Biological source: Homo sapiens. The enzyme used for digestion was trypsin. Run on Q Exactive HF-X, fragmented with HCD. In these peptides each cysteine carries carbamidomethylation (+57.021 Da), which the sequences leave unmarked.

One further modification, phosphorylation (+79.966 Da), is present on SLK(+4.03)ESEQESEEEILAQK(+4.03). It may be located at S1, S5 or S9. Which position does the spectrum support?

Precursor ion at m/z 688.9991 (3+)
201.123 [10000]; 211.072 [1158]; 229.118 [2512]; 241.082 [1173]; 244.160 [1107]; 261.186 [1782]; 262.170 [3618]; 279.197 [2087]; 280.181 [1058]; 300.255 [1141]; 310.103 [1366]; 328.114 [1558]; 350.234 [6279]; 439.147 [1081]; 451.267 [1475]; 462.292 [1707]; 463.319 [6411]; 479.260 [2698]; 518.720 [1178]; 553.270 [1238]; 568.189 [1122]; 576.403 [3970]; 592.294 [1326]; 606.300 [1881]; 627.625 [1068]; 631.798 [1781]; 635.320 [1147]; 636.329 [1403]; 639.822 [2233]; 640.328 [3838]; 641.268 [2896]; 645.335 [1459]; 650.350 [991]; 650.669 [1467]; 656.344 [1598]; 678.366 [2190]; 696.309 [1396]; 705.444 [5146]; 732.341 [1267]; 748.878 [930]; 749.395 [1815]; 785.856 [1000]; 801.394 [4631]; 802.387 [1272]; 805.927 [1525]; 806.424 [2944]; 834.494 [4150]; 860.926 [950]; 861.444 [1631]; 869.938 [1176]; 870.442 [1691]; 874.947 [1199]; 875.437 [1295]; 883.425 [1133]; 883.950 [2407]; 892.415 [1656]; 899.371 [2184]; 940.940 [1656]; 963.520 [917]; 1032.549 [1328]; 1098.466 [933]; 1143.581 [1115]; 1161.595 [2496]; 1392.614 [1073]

Checked against b6 at 678.366 and b7 at 806.424: S9 fits, no fit for S5. b2 at 201.123, b6 at 678.366 and b7 at 806.424 can be explained by S9 but not by S1. The position is S9, as in SLK(+4.03)ESEQES(+79.97)EEEILAQK(+4.03).

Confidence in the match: 0.99
Labelled peaks:
* 201.123 = b2
* 463.319 = y4
* 350.234 = y3
* 705.444 = y6
* 834.494 = y7
* 576.403 = y5
* 262.170 = y2-NH3
* 806.424 = b7
* 1161.595 = y10-H3PO4
* 883.950 = y15-H3PO4 2+
* 678.366 = b6
* 279.197 = y2
* 261.186 = y2-H2O
* 631.798 = b11-H3PO4 2+
* 462.292 = b4
* 656.344 = precursor-H3PO4 3+
* 645.335 = y11-H3PO4 2+
* 696.309 = b12-H3PO4 2+
* 1032.549 = y9-H3PO4
* 963.520 = y8